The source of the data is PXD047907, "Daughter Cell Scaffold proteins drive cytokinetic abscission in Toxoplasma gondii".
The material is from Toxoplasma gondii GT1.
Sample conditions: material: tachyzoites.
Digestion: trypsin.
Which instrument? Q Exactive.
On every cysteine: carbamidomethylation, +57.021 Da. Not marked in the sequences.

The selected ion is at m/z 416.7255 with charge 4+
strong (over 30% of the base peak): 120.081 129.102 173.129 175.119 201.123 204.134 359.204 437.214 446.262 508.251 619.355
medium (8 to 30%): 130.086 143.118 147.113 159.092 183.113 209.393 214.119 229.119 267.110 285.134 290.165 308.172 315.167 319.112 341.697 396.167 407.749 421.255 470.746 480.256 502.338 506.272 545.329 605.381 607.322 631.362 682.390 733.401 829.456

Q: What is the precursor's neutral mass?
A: The calculation (m/z − 1.00728) × 4 returns 1662.873 Da.

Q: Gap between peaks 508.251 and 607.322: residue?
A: They sit 99.071 apart, and that matches valine (V) (residue mass 99.068).

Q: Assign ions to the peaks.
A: y1 +K (147.113), y2 +G (204.134), y4 +LE (446.262), y5 +V (545.329), y6 +H (682.390), y6++ (341.697), y7 +F (829.456), b3 +AVH (308.172), b4 +E (437.214), b5 +A (508.251), b6 +V (607.322), y1-H2O (129.102), y1-NH3 (130.086), y3-H2O (315.167), y8-H2O++ (470.746), a2 (143.118), a5 (480.256), int(VE-CO) (201.123), int(VE) (229.119), int(HE) (267.110), int(FH) (285.134), imm F (120.081)

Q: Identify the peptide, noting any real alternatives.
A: AVHEAVVEFHVLEGK [0.99]
Probable second peptide in the scan: VNLFPSR (2+, m/z 416.74): y1 (175.119), b2 (214.119), y3 (359.204), y4 (506.272), y5 (619.355), y6 (733.401)